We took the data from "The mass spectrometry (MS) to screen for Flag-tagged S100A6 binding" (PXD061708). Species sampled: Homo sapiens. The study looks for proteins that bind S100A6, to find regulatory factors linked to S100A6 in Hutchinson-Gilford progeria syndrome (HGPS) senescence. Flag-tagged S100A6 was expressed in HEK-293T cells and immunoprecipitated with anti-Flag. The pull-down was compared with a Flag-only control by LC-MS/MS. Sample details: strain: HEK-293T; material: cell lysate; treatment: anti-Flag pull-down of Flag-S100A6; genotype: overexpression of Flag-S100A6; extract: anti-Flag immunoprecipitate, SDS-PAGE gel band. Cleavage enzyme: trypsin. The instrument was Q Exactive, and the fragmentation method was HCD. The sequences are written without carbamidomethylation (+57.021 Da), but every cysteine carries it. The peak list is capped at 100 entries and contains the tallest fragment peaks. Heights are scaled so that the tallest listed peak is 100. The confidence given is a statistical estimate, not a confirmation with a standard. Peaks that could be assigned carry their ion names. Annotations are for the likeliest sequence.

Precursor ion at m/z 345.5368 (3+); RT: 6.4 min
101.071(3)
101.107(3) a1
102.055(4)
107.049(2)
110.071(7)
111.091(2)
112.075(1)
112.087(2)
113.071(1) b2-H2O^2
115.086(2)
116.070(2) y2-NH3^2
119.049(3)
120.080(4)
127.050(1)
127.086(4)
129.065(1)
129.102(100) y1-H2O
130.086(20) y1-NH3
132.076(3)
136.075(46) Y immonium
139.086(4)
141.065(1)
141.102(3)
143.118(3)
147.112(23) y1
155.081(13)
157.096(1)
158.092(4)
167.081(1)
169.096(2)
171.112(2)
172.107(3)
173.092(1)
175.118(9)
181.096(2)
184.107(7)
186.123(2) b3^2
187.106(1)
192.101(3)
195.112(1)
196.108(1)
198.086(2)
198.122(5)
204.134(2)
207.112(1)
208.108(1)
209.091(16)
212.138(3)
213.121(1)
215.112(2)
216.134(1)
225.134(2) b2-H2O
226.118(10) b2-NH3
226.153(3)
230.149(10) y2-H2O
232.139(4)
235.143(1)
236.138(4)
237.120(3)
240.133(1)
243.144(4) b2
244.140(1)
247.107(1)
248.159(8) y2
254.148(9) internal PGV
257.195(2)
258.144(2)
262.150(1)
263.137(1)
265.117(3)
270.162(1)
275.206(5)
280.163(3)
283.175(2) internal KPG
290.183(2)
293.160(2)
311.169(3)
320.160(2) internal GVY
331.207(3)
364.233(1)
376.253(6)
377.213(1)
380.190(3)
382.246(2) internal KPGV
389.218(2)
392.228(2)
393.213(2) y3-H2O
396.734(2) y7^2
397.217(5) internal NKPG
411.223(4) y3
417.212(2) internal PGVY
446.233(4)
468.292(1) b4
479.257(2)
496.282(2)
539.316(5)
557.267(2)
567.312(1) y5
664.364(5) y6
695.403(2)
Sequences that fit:
- KNKPGVYTK (0.99)
Molecular formula: C47H79N13O13 | Monoisotopic mass: 1033.5920 Da | Intensity explained: 55% | Backbone bonds with an ion: 6 of 8 | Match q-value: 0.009 | Cleavage: one end was not made by the enzyme | Order taken from the database: K1-N2, G5-V6